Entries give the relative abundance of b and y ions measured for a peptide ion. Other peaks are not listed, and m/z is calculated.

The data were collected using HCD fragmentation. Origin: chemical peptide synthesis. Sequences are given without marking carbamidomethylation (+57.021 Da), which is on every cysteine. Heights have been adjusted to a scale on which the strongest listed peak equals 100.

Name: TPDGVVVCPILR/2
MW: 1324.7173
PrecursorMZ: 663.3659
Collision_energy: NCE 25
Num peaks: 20
175.119 7 y1
199.108 9 b2
288.203 3 y2
314.135 11 b3
371.156 12 b4
428.757 2 y7++
470.225 48 b5
498.340 15 y4
564.316 1 y10++
569.293 25 b6
612.842 35 y11++
658.370 42 y5
668.361 12 b7
757.439 60 y6
828.392 4 b8
856.507 100 y7
955.576 9 y8
1012.597 16 y9
1127.624 19 y10
1151.613 1 b11

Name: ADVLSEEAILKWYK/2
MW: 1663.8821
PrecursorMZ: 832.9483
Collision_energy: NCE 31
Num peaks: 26
147.113 16 y1
187.071 10 b2
286.140 100 b3
310.176 26 y2
399.224 14 b4
486.256 7 b5
496.255 33 y3
590.324 3 y9++
615.298 4 b6
624.350 27 y4
633.840 22 y10++
690.382 28 y11++
737.434 28 y5
739.916 23 y12++
744.341 8 b7
815.378 17 b8
850.519 16 y6
921.556 24 y7
928.462 10 b9
1041.546 5 b10
1050.598 25 y8
1179.641 25 y9
1266.673 67 y10
1355.721 7 b12
1379.757 16 y11
1518.784 3 b13

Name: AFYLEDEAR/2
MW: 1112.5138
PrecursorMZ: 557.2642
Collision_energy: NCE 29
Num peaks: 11
175.119 8 y1
219.113 42 b2
246.156 8 y2
375.199 14 y3
382.176 24 b3
448.211 7 y7++
490.226 26 y4
495.260 1 b4
619.268 88 y5
732.352 88 y6
895.416 100 y7

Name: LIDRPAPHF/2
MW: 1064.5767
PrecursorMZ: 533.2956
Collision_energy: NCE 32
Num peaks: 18
166.086 9 y1
227.175 8 b2
303.145 20 y2
333.700 16 b6++
362.698 9 y6++
382.227 13 b7++
400.198 14 y3
450.756 28 b8++
476.754 4 y8++
498.303 11 b4
568.288 5 y5
595.356 3 b5
666.393 100 b6
724.389 4 y6
763.446 24 b7
839.416 26 y7
900.505 6 b8
952.500 12 y8